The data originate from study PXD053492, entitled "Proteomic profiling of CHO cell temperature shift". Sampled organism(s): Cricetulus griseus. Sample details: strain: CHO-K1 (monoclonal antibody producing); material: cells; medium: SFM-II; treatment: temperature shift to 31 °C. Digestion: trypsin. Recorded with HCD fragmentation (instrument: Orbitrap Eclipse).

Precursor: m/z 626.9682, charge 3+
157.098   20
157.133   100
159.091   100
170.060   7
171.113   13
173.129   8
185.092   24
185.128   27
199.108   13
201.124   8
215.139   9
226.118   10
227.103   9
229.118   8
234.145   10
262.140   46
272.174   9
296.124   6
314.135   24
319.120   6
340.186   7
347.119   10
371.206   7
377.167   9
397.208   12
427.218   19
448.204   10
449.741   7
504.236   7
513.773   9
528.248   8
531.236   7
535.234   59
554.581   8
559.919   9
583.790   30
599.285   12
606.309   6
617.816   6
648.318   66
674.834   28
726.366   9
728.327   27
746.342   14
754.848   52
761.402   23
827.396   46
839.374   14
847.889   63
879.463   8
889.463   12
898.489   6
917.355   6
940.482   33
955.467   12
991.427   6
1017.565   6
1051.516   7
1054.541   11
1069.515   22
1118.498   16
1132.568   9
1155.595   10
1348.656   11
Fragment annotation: a2 = 157.133; immonium W = 159.091; y6 = 648.318; y14++ = 847.889; y5 = 535.234; y13++ = 754.848; y2 = 262.140; y12++ = 674.834; b2 = 185.128; y7 = 761.402; b9 = 1118.498; y13-NH3++ = 746.342; y14-NH3++ = 839.374; y8 = 889.463; y12 = 1348.656; y4 = 448.204; WC[Carbamidomethyl] internal = 347.119; y3 = 377.167; LS internal = 201.124; LS-CO internal = 173.129; b3 = 371.206; b4 = 531.236; y9 = 1017.565; WC[Carbamidomethyl]-CO internal = 319.120
Proposed sequence: ALWC[Carbamidomethyl]SEDKQILSADDK - 0.99
Mass error: -0.1 ppm
Precursor neutral mass: 1877.883 Da